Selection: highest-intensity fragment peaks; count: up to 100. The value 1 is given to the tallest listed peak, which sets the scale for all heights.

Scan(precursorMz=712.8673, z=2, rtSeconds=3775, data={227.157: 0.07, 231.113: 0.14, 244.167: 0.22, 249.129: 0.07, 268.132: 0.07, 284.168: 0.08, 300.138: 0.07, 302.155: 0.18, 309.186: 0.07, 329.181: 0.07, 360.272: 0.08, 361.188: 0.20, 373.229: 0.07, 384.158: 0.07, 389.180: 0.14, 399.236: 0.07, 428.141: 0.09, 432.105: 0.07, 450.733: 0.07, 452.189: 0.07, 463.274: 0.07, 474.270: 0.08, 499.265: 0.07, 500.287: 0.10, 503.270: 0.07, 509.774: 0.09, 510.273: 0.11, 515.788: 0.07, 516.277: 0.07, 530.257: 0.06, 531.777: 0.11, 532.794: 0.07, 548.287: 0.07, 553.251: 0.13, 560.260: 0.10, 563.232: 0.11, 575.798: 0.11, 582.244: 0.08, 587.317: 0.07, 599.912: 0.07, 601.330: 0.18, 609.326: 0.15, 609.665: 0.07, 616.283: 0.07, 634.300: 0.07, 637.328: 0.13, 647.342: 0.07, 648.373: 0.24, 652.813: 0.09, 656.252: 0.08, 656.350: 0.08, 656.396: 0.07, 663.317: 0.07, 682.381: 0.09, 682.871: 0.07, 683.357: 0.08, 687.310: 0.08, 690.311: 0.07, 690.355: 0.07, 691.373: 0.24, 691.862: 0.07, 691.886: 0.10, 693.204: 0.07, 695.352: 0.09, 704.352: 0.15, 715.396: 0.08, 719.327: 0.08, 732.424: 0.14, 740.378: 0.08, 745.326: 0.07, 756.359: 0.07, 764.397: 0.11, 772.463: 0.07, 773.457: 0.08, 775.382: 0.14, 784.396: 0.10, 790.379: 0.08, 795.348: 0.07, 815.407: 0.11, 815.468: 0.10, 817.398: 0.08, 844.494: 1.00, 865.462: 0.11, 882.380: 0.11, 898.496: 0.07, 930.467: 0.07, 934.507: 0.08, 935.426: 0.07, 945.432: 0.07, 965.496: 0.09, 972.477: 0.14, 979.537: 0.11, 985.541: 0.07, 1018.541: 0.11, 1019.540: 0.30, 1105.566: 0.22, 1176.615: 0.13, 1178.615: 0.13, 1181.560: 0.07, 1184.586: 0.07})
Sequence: FTASC[Propionamide]PVSAFVPK
Probability correct: 0.99
Chemical formula: C66H101N15O18S; Theoretical neutral mass: 1423.7170 Da; Error: +2.2 ppm; Share of listed intensity explained: 28%; Bond coverage: 7 of 12; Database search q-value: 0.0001; Source protein: Oxaloacetate tautomerase FAHD1, mitochondrial (FAHD1, Q6P587); Location: 122-134; Taxon: Homo sapiens; Observed mass: 1423.720 Da; Peptide ends: one end was not made by the enzyme; Residues the ladder does not order: F1-T2, P6-V7, S8-A9, F10-V11, P12-K13
Peaks accounted for: 244.17 (y(2)); 648.37 (y(6)); 844.49 (y(8)); 1018.54 (y(9)); 509.77 (y(9)²⁺); 1105.57 (y(10)); 1176.62 (y(11)); 935.43 (b(9)); 1181.56 (b(11)); 231.11 (b(2)-H2O); 302.16 (b(3)-H2O); 389.18 (b(4)-H2O); 563.23 (b(5)-H2O); 704.35 (p-NH3²⁺); 510.27 (y(9)²⁺ isotope)

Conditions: Derived from Homo sapiens. Sample conditions: material: cerebral cortex; clinical group: Alzheimer disease; extract: sarkosyl-insoluble fraction. Digestion was done with trypsin. What were the spectra measured on? timsTOF Pro.